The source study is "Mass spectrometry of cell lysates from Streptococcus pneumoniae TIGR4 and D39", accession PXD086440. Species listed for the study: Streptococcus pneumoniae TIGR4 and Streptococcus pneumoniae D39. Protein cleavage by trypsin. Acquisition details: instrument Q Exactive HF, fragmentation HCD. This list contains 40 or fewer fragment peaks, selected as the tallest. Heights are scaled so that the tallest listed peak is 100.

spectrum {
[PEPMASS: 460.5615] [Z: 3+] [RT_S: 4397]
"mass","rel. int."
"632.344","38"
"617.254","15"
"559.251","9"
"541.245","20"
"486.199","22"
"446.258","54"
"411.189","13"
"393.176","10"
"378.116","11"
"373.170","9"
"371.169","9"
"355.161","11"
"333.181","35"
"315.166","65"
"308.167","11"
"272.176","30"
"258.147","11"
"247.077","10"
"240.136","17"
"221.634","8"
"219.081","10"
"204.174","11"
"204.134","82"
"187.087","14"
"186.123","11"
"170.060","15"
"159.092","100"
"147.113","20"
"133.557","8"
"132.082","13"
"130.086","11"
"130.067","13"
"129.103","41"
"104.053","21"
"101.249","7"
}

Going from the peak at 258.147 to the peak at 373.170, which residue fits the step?
Spacing 115.023 -> aspartate (D), residue mass 115.027.

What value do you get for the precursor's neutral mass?
Using (m/z − 1.00728) × 3, the mass is 1378.663 Da.

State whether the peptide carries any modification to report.
No.

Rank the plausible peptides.
EKDMMLWLEGK - 99%

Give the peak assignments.
- immonium W, 159.092
- y2, 204.134
- y3-H2O, 315.166
- y4, 446.258
- y1-H2O, 129.103
- y5, 632.344
- y3, 333.181
- b4-H2O, 486.199
- immonium M, 104.053
- y1, 147.113
- b2-H2O, 240.136
- b5-H2O, 617.254
- b3++, 187.087
- internal DMM, 378.116
- b2, 258.147
- y2-H2O, 186.123
- y1-NH3, 130.086
- b3-H2O, 355.161
- internal DM, 247.077
- internal DM-CO, 219.081
- b3, 373.170